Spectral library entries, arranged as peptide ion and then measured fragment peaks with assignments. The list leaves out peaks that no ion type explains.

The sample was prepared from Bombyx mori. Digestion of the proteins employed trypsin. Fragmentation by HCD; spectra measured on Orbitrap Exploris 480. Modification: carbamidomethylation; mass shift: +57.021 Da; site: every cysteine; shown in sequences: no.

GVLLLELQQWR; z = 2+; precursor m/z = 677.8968
```
157.097 <21> <b2>,
158.093 <3> <y1-NH3>,
159.092 <3> <imm W>,
175.120 <22> <y1>,
185.165 <2> <internal VL-CO>,
199.181 <23> <internal LL-CO>,
213.160 <2> <internal VL>,
215.140 <4> <internal LE-CO>,
227.176 <19> <internal LL>,
242.151 <2> <internal LQ>,
243.135 <6> <internal LE>,
257.125 <2> <internal QQ>,
270.182 <79> <b3>,
340.260 <2> <internal LLL>,
344.172 <3> <y2-NH3>,
355.272 <10> <a4>,
356.219 <5> <internal LLE>,
361.199 <12> <y2>,
370.210 <1> <internal LQQ>,
383.267 <17> <b4>,
468.355 <3> <a5>,
469.303 <2> <internal LLLE>,
472.233 <4> <y3-NH3>,
486.771 <1> <y7++>,
489.258 <14> <y3>,
496.352 <3> <b5>,
599.305 <2> <y4-H2O>,
600.294 <4> <y4-NH3>,
617.318 <28> <y4>,
625.392 <2> <b6>,
730.402 <43> <y5>,
841.436 <5> <y6-H2O>,
842.425 <6> <y6-NH3>,
859.445 <87> <y6>,
954.514 <2> <y7-H2O>,
955.510 <5> <y7-NH3>,
972.529 <100> <y7>,
1067.599 <1> <y8-H2O>,
1068.590 <3> <y8-NH3>,
1085.614 <40> <y8>,
1198.700 <11> <y9>
```
Probability: 0.99

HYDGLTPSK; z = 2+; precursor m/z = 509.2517
```
110.072 <100> <imm H>,
129.103 <72> <y1-H2O>,
130.087 <26> <y1-NH3>,
136.076 <52> <imm Y>,
147.113 <53> <y1>,
216.135 <6> <y2-H2O>,
234.146 <25> <y2>,
273.135 <22> <a2>,
301.129 <23> <b2>,
313.188 <6> <y3-H2O>,
331.199 <44> <y3>,
398.143 <5> <b3-H2O>,
416.157 <4> <b3>,
432.247 <7> <y4>,
473.180 <5> <b4>,
500.245 <13> <precursor-H2O++>,
558.266 <7> <a5>,
586.265 <13> <b5>,
602.355 <5> <y6>,
659.321 <4> <a6>,
669.300 <17> <b6-H2O>,
687.314 <14> <b6>,
717.386 <16> <y7>,
862.432 <4> <y8-H2O>,
880.441 <15> <y8>
```
Probability: 0.90

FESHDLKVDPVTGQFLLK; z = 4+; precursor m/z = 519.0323
```
249.124 <47> <a2>,
260.198 <43> <y2>,
277.118 <28> <b2>,
287.135 <21> <internal TGQ>,
333.157 <25> <internal GQF>,
340.127 <10> <internal SHD>,
357.845 <16> <b9+++>,
373.281 <22> <y3>,
390.194 <18> <b10+++>,
434.205 <19> <internal TGQF>,
440.250 <10> <internal KVDP>,
446.244 <26> <internal GQFL>,
469.742 <21> <b8-H2O++>,
478.747 <10> <b8++>,
482.265 <11> <y17++++>,
527.264 <15> <b9-H2O++>,
536.260 <33> <b9++>,
584.786 <53> <b10++>,
616.236 <28> <b5>,
648.403 <12> <y5>,
705.430 <55> <y6>,
729.318 <24> <b6>,
806.482 <100> <y7>,
857.421 <12> <b7>,
938.489 <15> <b8-H2O>,
956.492 <17> <b8>,
1053.505 <19> <b9-H2O>,
1071.522 <24> <b9>
```
Probability: 0.99

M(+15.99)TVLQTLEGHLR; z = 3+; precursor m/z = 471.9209
```
158.093 <27> <y1-NH3>,
175.120 <94> <y1>,
185.092 <12> <b2-CH4SO>,
213.135 <7> <y3++>,
221.096 <13> <a2>,
231.081 <6> <b2-H2O>,
241.646 <7> <y4++>,
249.091 <34> <b2>,
288.204 <18> <y2>,
297.162 <9> <y5-H2O++>,
325.190 <7> <internal LQT-H2O>,
330.147 <13> <b3-H2O>,
343.202 <7> <internal LQT>,
348.158 <17> <b3>,
362.711 <8> <y6++>,
413.235 <9> <y7++>,
425.264 <16> <y3>,
461.245 <6> <b4>,
468.259 <27> <y8-H2O++>,
468.753 <33> <y8-NH3++>,
482.286 <69> <y4>,
533.804 <6> <y9++>,
534.307 <6> <y9++ isotope>,
593.316 <15> <y5-H2O>,
611.328 <100> <y5>,
690.353 <6> <b6>,
724.412 <40> <y6>,
807.448 <6> <y7-H2O>,
825.459 <64> <y7>,
935.505 <6> <y8-H2O>,
936.490 <15> <y8-NH3>,
953.518 <20> <y8>,
1066.611 <8> <y9>
```
Probability: 0.99